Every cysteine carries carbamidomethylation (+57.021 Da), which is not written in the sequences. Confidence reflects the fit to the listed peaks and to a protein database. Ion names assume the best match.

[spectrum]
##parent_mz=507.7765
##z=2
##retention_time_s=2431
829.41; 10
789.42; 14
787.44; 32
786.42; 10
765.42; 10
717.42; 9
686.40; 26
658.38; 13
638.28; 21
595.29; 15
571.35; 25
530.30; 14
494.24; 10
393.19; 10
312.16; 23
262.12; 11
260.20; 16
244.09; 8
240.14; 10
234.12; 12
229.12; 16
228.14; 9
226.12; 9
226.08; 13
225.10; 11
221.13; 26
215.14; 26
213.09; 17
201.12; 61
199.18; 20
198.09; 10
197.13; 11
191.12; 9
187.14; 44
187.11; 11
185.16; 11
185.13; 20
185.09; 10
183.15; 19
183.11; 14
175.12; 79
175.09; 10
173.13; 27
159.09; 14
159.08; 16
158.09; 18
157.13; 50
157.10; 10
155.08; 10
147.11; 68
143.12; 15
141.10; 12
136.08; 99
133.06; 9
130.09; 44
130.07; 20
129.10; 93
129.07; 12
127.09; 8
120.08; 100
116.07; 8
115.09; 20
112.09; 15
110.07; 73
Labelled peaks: y1 (147.11); y2 (260.20); y5 (571.35); y6 (658.38); b2 (244.09); y1-18 (129.10); y1-17 (130.09); b2-18 (226.08); b6-18 (638.28)
Possible peptides:
1) QDLSPDVLK (confidence 0.90)
Monoisotopic mass: 1013.5393 Da
Explained intensity: 20%
Cleavages seen: 5 of 8
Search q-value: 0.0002
Protein: RAB3 GTPase activating non-catalytic protein subunit 2 (RAB3GAP2, G1SZA3)
Position in protein: 985-993
Organism: Oryctolagus cuniculus
Observed mass: 1013.538 Da
Order not shown by the fragments: Q1-D2, P5-V7

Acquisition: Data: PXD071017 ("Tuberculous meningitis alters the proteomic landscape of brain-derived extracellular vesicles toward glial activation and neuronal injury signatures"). Organism of origin: Oryctolagus cuniculus. Experimental condition: material: brain-derived extracellular vesicles. Digestion protease: trypsin. The measurements were made on Orbitrap Exploris 240.